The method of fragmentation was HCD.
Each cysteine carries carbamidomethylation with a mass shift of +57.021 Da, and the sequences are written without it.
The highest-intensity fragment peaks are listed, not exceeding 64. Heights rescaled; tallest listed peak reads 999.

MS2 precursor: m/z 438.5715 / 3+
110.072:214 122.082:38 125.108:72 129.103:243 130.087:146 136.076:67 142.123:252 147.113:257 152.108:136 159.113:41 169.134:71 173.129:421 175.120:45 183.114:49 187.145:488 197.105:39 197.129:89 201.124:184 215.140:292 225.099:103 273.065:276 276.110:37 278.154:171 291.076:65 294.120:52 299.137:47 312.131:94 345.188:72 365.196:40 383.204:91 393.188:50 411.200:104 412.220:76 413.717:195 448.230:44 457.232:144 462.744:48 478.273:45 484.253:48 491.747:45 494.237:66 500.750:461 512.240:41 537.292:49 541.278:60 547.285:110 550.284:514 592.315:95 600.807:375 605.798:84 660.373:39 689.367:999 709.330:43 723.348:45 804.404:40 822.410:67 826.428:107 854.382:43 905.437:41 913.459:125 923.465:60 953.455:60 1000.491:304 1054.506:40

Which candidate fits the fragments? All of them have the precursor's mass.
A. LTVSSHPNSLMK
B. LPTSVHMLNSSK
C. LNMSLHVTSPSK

Candidate A. The b and y ion matches total 16 for A, 2 for B and 3 for C.

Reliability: very strong
Peaks accounted for:
110.072	imm H
129.103	y1-H2O
130.087	y1-NH3
147.113	y1
173.129	internal TV-CO
183.114	internal TV-H2O
187.145	a2
197.105	internal SH-CO
197.129	b2-H2O
201.124	internal TV
215.140	b2
225.099	internal SH
278.154	y2
294.120	internal SSH-H2O
299.137	internal PNS
312.131	internal SSH
345.188	y6^2
411.200	internal VSSH
412.220	internal PNSL
413.717	y7^2
448.230	y8-H2O^2
457.232	y8^2
478.273	y4
491.747	y9-H2O^2
500.750	y9^2
541.278	y10-H2O^2
550.284	y10^2
592.315	y5
600.807	y11^2
689.367	y6
826.428	y7
913.459	y8
923.465	b9
1000.491	y9